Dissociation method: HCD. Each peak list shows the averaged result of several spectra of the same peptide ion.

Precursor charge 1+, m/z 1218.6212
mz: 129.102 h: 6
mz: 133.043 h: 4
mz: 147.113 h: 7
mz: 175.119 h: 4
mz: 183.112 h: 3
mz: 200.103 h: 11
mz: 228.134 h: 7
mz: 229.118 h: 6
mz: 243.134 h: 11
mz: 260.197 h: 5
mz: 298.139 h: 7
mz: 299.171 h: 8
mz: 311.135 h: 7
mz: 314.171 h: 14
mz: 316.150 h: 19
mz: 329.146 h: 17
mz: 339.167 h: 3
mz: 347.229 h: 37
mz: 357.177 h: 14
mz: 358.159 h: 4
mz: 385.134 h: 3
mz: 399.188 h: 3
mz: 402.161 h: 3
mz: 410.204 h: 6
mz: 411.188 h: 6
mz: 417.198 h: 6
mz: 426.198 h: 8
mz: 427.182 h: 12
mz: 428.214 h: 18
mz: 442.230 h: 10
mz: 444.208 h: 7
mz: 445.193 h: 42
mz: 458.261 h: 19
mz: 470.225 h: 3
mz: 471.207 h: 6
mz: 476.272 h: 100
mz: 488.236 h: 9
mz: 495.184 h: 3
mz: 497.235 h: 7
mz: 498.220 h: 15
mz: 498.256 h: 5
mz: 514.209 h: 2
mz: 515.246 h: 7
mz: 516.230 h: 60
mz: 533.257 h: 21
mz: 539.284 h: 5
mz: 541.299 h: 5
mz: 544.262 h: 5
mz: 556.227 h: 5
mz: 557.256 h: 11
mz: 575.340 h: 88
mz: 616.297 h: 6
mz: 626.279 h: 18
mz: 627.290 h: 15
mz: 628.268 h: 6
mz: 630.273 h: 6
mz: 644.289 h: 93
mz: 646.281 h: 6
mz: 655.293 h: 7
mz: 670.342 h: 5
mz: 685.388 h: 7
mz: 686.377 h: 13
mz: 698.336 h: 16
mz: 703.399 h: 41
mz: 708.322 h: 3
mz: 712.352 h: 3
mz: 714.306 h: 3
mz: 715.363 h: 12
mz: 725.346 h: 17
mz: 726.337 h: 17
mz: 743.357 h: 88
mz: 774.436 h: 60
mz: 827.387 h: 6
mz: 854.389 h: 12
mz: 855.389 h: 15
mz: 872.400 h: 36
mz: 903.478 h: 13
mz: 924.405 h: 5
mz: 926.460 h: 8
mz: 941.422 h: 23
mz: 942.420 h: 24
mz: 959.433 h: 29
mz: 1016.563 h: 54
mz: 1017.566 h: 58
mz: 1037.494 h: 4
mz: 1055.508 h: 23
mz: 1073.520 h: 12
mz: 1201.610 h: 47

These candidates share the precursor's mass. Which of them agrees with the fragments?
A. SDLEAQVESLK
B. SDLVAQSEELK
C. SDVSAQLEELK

Candidate A: SDLEAQVESLK. Matched b and y ions: 16 for A, 6 for B and 4 for C.

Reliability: 99%
Ions assigned: 147.113 y1; 260.197 y2; 347.229 y3; 476.272 y4; 575.340 y5; 703.399 y6; 774.436 y7; 903.478 y8; 1016.563 y9; 316.150 b3; 445.193 b4; 516.230 b5; 644.289 b6; 743.357 b7; 872.400 b8; 959.433 b9; 129.102 y1-H2O; 458.261 y4-H2O; 685.388 y6-H2O; 686.377 y6-NH3; 498.220 b5-H2O; 626.279 b6-H2O; 725.346 b7-H2O; 726.337 b7-NH3; 854.389 b8-H2O; 941.422 b9-H2O; 417.198 a4; 488.236 a5; 616.297 a6; 715.363 a7; 200.103 internal-AQ; 228.134 internal-QV; 229.118 internal-DL; 243.134 internal-LE; 299.171 internal-AQV; 311.135 internal-EAQ-H2O; 314.171 internal-LEA; 329.146 internal-EAQ; 339.167 internal-QVE-H2O; 357.177 internal-QVE; 358.159 internal-DLE; 428.214 internal-EAQV; 442.230 internal-LEAQ; 444.208 internal-QVES; 942.420 b9-H2O M+1; 1017.566 y9 M+1